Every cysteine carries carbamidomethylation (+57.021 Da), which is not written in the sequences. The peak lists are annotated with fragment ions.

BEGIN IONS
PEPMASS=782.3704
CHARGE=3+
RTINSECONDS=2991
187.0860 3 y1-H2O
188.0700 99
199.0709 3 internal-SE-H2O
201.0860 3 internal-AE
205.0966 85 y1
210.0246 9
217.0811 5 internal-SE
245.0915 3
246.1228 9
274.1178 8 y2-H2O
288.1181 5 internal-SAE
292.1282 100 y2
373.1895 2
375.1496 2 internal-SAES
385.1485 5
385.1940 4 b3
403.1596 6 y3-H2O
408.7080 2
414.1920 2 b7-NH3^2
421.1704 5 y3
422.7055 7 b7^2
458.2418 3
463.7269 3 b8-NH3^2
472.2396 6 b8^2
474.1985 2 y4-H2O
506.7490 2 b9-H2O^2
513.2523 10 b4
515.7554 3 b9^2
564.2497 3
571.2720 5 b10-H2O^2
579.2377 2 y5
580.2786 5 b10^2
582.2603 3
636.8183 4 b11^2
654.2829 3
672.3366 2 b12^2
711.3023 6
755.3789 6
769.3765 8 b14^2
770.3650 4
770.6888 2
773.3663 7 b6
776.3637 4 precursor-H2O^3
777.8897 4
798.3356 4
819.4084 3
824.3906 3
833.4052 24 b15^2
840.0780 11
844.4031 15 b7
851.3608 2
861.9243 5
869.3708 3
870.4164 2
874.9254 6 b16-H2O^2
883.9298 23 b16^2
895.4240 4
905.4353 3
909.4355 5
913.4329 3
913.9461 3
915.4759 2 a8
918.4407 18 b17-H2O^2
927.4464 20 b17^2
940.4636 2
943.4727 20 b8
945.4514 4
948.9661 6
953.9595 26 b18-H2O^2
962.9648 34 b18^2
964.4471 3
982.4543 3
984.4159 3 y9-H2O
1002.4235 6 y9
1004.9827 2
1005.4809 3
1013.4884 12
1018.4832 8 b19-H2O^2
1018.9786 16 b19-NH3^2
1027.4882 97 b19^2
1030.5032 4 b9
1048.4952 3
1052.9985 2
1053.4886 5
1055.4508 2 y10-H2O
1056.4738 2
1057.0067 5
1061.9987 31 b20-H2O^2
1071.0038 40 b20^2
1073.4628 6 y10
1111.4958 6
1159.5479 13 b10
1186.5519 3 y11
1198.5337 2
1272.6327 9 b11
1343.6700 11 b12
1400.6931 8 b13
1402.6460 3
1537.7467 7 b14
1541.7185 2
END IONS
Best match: NNRQPYAVSELAGHQTSAESW
ID confidence: 99%
Close rivals: none
Modified residues: none; Chemical formula: C100H149N31O35; Monoisotopic mass: 2344.0832 Da; Precursor error: +2.6 ppm; Explained intensity: 73%; From protein: Large ribosomal subunit protein uL4 (RPL4, P36578); Organism: Homo sapiens; Measured neutral mass: 2344.089 Da

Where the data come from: Sampled organism(s): Homo sapiens. Conditions of this sample: strain: HEK-293T; material: cells. Proteins were proteolysed with trypsin. The instrument in this experiment was Q Exactive; ions were fragmented by HCD.